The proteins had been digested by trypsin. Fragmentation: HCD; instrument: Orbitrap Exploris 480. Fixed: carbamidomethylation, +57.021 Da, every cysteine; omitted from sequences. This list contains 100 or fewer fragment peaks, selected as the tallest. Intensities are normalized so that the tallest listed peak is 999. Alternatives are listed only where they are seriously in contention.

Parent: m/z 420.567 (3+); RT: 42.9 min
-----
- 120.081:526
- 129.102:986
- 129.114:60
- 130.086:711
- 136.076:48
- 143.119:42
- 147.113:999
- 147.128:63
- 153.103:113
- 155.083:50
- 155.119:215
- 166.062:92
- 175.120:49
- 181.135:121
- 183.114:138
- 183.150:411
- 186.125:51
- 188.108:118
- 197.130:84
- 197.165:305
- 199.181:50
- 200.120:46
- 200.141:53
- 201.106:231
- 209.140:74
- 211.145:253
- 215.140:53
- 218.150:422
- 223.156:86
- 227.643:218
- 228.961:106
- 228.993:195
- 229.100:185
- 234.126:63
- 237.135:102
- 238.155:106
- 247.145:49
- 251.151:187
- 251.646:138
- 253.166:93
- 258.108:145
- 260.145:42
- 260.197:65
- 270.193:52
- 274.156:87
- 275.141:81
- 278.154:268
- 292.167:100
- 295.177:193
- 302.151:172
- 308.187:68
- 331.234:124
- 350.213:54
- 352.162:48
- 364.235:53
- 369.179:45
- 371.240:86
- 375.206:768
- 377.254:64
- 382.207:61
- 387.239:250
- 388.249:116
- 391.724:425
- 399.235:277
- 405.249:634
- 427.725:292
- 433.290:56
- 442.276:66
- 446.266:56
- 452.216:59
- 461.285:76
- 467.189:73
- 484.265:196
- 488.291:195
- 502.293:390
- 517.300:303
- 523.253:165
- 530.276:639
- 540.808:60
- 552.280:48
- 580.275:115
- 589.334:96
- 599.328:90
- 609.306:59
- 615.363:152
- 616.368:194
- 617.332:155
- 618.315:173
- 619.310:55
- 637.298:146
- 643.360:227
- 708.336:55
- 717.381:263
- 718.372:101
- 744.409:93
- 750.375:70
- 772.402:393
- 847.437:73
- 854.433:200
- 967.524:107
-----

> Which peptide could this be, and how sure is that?
LREMIELPMK, probability 0.99

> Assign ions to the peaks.
147.11 y1, 278.15 y2, 375.21 y3, 188.11 y3++, 488.29 y4, 617.33 y5, 270.19 b2, 399.24 b3, 200.12 b3++, 530.28 b4, 643.36 b5, 772.40 b6, 129.10 y1-H2O, 130.09 y1-NH3, 260.15 y2-H2O, 599.33 y5-H2O, 253.17 b2-NH3, 382.21 b3-NH3, 371.24 a3, 615.36 a5, 744.41 a6, 129.11 imm(R)

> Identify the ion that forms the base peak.
The ion observed at m/z 147.113 is y1. It represents the last residue (K), charge 1+.

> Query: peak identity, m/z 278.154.
Assignment for m/z 278.154: y2, i.e. the last 2 residues (MK), charge 1+.